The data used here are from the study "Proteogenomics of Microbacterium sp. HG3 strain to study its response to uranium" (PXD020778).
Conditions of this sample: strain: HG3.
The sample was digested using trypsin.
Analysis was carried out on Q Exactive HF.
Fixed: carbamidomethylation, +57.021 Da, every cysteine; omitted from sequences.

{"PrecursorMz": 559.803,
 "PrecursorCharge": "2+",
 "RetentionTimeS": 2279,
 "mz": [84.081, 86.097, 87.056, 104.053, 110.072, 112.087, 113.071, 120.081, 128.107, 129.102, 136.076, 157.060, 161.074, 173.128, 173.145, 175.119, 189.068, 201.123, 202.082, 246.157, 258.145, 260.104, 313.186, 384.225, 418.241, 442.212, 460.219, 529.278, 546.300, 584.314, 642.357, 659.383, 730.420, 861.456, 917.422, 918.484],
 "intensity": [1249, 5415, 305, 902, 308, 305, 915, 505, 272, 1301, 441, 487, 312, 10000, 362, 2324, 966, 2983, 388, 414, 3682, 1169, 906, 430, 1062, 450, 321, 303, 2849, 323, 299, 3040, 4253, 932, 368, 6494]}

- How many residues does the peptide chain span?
  Length: 11 residues.

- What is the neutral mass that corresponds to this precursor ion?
  Using (m/z − 1.00728) × 2, the mass is 1117.591 Da.

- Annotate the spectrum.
  - 175.119: y1
- 246.157: y2
- 418.241: y4
- 546.300: y5
- 659.383: y6
- 730.420: y7
- 861.456: y8
- 918.484: y9
- 201.123: b2
- 258.145: b3
- 460.219: b5
- 529.278: y5-NH3
- 642.357: y6-NH3
- 442.212: b5-H2O
- 173.128: a2
- 161.074: internal-GM-CO
- 189.068: internal-GM
- 260.104: internal-GMA
- 313.186: internal-AIQ
- 384.225: internal-AIQA
- 86.097: immonium L/I
- 104.053: immonium M
- 112.087: immonium R-NH3

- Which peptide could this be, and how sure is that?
  SLGMAIQATAR (prob. 99%)

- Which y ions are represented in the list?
  y1, y2, y4, y5, y6, y7, y8 and y9.

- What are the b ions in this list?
  b2, b3 and b5.

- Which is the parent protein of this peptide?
  DNA polymerase III subunit delta (NMQ05_07795, A0ACD4BAQ8, Microbacterium maritypicum), residues 304 to 314 (other genes whose proteins hold it: 1).

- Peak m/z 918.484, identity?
  m/z: 918.484 | Ion: y9 | Description: the last 9 residues (GMAIQATAR), charge 1+